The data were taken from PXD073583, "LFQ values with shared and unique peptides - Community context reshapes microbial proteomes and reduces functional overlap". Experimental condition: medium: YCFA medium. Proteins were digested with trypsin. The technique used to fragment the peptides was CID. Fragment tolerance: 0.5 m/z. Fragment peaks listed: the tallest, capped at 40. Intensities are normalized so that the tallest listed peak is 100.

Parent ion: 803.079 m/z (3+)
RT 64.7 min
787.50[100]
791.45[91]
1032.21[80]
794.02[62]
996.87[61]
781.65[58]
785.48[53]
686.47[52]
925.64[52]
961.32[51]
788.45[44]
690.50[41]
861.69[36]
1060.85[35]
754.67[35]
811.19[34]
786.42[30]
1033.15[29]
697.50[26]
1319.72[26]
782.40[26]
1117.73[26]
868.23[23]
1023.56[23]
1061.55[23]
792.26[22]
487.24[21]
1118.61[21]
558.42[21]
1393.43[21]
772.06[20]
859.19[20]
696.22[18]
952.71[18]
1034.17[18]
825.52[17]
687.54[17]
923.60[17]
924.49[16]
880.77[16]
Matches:
1. VGTSNTIDTQYVNNLTGAAAAGLR: 0.90
Intensity explained: 49% | Taxon: Butyrivibrio fibrisolvens
Marked peaks: y5+ = 487.24; y6+ = 558.42; y8+ = 686.47; y8+ 13C = 687.54; y14++ = 696.22; b13++ = 697.50; b14++ = 754.67; y9+ = 787.50; b15++ = 811.19; y17-H2O++ = 859.19; b16++ = 861.69; y17++ = 868.23; b18++ = 925.64; b19++ = 961.32; b20++ = 996.87; y20++ or b21++ = 1032.21; b22++ = 1060.85